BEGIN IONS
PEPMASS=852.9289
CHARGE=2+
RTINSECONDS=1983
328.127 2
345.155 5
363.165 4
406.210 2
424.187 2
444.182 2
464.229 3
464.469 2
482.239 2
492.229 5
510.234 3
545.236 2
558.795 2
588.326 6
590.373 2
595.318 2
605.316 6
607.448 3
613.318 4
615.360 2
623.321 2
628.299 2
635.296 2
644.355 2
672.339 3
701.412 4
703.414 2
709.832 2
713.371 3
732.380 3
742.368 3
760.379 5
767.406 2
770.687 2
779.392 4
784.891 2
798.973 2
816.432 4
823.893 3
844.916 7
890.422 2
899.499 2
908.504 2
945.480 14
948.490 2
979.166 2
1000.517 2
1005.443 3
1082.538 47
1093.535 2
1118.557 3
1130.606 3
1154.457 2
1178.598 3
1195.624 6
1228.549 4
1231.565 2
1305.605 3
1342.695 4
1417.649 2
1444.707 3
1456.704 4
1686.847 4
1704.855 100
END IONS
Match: FNTFIHEDIWNIR - 0.99
Mods: none; Formula: C80H113N21O21; Calculated mass: 1703.8420 Da; Error: +0.7 ppm; Share of listed intensity explained: 70%; Bonds covered: 9 of 12; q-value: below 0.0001; From protein: Ribonuclease 4 (RNASE4, P34096); Protein positions: 70-82; Protein's organism: Homo sapiens
Matched peaks: y4 = 588.326, y5 = 701.412, y6 = 816.432, y7 = 945.480, y8 = 1082.538, y9 = 1195.624, y10 = 1342.695, y12++ = 779.392, b3 = 363.165, b4 = 510.234, b5 = 623.321, b6 = 760.379, b11 = 1417.649, y9-NH3 = 1178.598, y11-H2O++ = 713.371, b3-H2O = 345.155, b4-H2O = 492.229, b5-H2O = 605.316, b6-H2O = 742.368, a4 = 482.239, a6 = 732.380, precursor = 1704.855

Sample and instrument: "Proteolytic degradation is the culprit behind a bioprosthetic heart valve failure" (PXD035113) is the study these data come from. Species sampled: Homo sapiens. Proteins were cut into peptides with trypsin. Mass spectrometer: maXis.